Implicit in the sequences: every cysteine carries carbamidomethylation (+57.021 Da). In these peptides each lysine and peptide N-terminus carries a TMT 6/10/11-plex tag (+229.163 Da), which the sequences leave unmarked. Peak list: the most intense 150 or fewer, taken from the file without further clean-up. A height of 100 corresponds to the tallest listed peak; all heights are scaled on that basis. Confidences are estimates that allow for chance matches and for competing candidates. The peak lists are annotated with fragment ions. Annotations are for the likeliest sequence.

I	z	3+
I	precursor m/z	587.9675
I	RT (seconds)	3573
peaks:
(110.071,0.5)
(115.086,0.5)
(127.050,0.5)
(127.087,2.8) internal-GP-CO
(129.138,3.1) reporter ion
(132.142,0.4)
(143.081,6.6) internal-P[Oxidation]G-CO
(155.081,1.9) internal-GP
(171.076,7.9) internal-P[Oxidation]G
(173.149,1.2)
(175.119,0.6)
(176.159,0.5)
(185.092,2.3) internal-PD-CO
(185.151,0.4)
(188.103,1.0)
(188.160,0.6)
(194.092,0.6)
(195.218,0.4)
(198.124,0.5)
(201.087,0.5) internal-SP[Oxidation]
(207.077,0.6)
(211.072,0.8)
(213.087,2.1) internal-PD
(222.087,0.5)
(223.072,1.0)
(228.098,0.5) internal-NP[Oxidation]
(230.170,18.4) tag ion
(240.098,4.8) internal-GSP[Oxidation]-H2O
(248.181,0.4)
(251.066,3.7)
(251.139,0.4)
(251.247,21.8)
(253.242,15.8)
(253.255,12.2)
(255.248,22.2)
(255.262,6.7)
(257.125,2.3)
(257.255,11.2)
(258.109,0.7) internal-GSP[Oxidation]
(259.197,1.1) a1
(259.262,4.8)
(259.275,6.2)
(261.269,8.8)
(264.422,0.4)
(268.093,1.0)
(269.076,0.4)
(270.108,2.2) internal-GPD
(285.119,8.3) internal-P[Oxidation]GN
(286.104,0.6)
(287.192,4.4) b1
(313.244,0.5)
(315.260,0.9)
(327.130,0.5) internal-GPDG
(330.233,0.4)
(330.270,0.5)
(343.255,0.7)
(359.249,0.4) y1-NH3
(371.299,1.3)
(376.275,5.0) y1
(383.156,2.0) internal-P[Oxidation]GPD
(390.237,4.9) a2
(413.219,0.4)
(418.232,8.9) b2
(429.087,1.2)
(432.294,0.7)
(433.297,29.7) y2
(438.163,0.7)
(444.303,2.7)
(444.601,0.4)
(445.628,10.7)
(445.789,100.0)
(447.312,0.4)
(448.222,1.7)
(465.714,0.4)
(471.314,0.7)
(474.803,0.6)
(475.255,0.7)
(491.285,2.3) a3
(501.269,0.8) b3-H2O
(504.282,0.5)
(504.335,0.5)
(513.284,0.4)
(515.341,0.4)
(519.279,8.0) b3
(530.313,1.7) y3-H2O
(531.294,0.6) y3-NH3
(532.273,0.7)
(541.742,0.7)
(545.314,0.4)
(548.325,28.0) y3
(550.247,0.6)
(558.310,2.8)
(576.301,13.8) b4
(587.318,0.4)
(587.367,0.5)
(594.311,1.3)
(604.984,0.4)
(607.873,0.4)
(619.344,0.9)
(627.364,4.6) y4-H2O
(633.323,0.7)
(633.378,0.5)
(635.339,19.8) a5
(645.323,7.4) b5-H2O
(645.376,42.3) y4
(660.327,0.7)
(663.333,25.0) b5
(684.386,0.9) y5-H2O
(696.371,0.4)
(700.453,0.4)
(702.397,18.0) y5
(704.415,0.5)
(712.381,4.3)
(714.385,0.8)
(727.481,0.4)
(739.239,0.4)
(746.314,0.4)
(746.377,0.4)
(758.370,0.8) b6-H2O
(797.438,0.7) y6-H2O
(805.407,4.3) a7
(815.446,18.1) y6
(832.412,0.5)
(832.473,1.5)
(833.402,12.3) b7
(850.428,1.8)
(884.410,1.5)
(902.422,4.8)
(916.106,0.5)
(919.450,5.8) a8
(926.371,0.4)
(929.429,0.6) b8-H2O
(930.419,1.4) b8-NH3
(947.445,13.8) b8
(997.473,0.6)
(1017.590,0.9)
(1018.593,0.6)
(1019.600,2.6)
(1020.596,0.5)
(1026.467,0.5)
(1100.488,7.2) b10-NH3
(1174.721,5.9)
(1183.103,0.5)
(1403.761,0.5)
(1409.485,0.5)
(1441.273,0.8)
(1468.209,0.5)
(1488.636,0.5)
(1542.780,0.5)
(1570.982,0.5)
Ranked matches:
  GMTGSP[Oxidation]GNP[Oxidation]GPDGK	fair
Observed mass: 1760.881 Da

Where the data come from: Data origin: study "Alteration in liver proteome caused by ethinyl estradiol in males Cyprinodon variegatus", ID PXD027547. Species of origin: Cyprinodon variegatus. The study asks how the synthetic estrogen ethinyl estradiol changes the liver proteome of adult male sheepshead minnow. Fish were exposed to 100 ng/L ethinyl estradiol or a DMSO solvent control for 7 days. Five pools per treatment, each of three fish, were labelled in one TMT10-plex set and split into 8 fractions. Experimental condition: run type: fraction series; material: liver; sex: male; TMT mix: 5 ethinyl estradiol 100 ng/L pools and 5 solvent control (DMSO) pools; time: 7 days exposure. Digestion of the proteins employed trypsin. MS instrument: LTQ Orbitrap Elite.